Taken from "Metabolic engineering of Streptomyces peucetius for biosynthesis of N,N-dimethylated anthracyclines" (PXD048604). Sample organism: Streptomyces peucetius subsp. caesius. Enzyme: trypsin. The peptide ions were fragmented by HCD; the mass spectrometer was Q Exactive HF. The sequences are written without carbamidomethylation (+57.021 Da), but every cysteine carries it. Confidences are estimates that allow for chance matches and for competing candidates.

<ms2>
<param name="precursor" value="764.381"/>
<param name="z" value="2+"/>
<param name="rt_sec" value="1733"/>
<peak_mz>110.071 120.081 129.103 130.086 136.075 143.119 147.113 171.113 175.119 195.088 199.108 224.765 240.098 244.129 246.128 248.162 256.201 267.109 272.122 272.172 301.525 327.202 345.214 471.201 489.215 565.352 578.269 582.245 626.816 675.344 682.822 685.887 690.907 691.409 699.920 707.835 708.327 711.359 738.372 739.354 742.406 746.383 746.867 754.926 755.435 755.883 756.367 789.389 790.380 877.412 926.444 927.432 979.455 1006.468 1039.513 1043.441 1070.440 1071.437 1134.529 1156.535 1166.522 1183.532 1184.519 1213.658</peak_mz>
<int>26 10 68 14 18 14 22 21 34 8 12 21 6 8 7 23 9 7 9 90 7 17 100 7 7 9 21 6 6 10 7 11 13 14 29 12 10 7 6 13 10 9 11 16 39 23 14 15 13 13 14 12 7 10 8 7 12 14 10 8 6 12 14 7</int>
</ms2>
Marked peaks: y1 +K = 147.113, y2 +T = 248.162, y3 +P = 345.214, y6 +GCI = 675.344, y7 +N = 789.389, y8 +H = 926.444, y13^2+ = 707.835, b2 +LG = 171.113, b5 +GTC = 489.215, b7 +LH = 739.354, b10 +NGC = 1070.440, b11 +I = 1183.532, y1-18 = 129.103, y1-17 = 130.086, y3-18 = 327.202, b5-18 = 471.201, b11-17 = 1166.522, a2 = 143.119, a7 = 711.359, H immonium = 110.071, b10 iso1 = 1071.437
Putative peptide: LGGTCLHNGCIPTK (90%)
Modifications: only the fixed ones; Formula: C63H106N20O20S2; Monoisotopic mass: 1526.7334 Da; Intensity explained: 42%; Backbone bonds with an ion: 10 of 13; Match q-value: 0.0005; Source protein: Dihydrolipoyl dehydrogenase (lpdA, A0ABY6I409); Protein positions: 42-55; Protein's organism: Streptomyces peucetius; Measured neutral mass: 1526.747 Da; Residues the ladder does not order: G3-C5, G9-C10